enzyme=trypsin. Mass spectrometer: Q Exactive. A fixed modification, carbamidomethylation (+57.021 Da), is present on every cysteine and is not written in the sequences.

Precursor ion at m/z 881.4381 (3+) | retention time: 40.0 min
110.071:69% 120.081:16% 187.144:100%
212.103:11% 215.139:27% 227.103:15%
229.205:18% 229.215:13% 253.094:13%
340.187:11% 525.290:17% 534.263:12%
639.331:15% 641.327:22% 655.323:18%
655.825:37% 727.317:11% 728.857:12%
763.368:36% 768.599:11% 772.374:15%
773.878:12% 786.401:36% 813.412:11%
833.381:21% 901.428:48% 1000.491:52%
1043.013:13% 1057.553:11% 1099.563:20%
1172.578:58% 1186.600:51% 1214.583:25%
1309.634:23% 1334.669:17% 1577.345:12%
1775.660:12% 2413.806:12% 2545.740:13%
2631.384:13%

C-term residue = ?
Arginine (R).

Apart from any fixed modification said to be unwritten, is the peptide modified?
No, none.

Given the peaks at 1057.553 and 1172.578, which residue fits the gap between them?
For a gap of 115.025, the match is aspartate (D), with residue mass 115.027.

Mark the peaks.
y4 at 525.29, y5 at 639.33, y6 at 786.40, y7 at 901.43, y8 at 1000.49, y9 at 1099.56, y10 at 1186.60, y17²⁺ at 1043.01, y20²⁺ at 1214.58, b2 at 215.14, b9 at 1057.55, b10 at 1172.58, b11 at 1309.63, b11²⁺ at 655.32, b12²⁺ at 728.86, b13²⁺ at 772.37, b13-H2O²⁺ at 763.37, a2 at 187.14, internal-DH at 253.09, imm. H at 110.07, imm. F at 120.08

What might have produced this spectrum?
TILDDLRTEDHFSVVDFNHNVR
Posterior probability: 0.99

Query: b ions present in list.
b2, b9, b10, b11, b12 and b13.